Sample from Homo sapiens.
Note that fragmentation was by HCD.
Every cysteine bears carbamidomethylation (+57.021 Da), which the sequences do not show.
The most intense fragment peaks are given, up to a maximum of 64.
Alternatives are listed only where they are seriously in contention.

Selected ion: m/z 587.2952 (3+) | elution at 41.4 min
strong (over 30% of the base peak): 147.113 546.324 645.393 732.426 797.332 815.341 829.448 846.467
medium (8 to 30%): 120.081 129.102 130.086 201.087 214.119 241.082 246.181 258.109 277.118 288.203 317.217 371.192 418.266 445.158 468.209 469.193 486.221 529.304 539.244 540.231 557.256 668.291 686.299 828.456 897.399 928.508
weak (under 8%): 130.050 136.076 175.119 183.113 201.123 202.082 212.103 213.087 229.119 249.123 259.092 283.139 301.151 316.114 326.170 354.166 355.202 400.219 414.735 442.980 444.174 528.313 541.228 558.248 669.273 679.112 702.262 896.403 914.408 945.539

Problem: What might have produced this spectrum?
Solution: QEIDAEEVNSVQTAVK (confidence 99%)

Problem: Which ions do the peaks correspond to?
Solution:
m/z 147.113: y1
m/z 246.181: y2
m/z 317.217: y3
m/z 418.266: y4
m/z 546.324: y5
m/z 645.393: y6
m/z 732.426: y7
m/z 846.467: y8
m/z 945.539: y9
m/z 258.109: b2
m/z 371.192: b3
m/z 486.221: b4
m/z 557.256: b5
m/z 686.299: b6
m/z 815.341: b7
m/z 914.408: b8
m/z 129.102: y1-H2O
m/z 130.086: y1-NH3
m/z 201.123: y4-NH3++
m/z 528.313: y5-H2O
m/z 828.456: y8-H2O
m/z 829.448: y8-NH3
m/z 414.735: y8-H2O++
m/z 928.508: y9-NH3
m/z 241.082: b2-NH3
m/z 354.166: b3-NH3
m/z 468.209: b4-H2O
m/z 469.193: b4-NH3
m/z 539.244: b5-H2O
m/z 540.231: b5-NH3
m/z 668.291: b6-H2O
m/z 669.273: b6-NH3
m/z 797.332: b7-H2O
m/z 896.403: b8-H2O
m/z 201.087: AE internal
m/z 202.082: NS internal
m/z 214.119: VN internal
m/z 229.119: ID internal
m/z 259.092: EE internal
m/z 283.139: VNS-H2O internal
m/z 301.151: VNS internal
m/z 316.114: DAE internal
m/z 400.219: VNSV internal
m/z 445.158: DAEE internal

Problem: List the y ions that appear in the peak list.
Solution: y1, y2, y3, y4, y5, y6, y7, y8 and y9.

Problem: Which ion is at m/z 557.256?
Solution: The annotation at m/z 557.256 is b5, which stands for the first 5 residues (QEIDA), charge 1+.